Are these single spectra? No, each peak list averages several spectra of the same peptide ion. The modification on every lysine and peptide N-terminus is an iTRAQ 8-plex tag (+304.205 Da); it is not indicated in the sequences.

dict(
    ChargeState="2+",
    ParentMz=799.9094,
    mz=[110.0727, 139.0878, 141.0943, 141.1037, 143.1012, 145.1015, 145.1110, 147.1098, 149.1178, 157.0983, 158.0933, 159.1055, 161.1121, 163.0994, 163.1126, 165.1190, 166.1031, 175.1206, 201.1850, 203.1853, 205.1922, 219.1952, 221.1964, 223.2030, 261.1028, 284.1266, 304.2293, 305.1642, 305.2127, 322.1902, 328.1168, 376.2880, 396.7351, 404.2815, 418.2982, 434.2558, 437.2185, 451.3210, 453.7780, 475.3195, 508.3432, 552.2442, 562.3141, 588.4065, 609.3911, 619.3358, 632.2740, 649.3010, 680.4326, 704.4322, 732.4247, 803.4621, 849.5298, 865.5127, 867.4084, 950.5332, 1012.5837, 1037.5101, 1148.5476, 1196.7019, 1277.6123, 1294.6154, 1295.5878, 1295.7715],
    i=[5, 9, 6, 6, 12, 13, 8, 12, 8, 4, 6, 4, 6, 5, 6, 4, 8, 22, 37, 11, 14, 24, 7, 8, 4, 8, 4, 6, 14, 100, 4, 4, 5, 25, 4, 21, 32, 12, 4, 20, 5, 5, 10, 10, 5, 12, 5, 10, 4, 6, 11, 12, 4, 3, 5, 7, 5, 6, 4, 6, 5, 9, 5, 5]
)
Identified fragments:
175.1206,y1
322.1902,y2
437.2185,y3
552.2442,y4
649.3010,y5
867.4084,y7
1037.5101,y9
434.2558,b1
562.3141,b2
619.3358,b3
732.4247,b4
803.4621,b5
950.5332,b6
158.0933,y1-NH3
305.1642,y2-NH3
632.2740,y5-NH3
1148.5476,y10-NH3
704.4322,a4
328.1168,internal PN(deam)D
305.2127,whole tag
First choice: EQGIAFPN(deam)DFR
Estimated confidence: confident
Calculated mass: 1597.8043 Da
Protein match: Lysine--tRNA ligase (lysS, P0A8N3)
Protein positions: 31-41

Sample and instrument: The analysed material came from Escherichia coli. Which fragmentation method? HCD.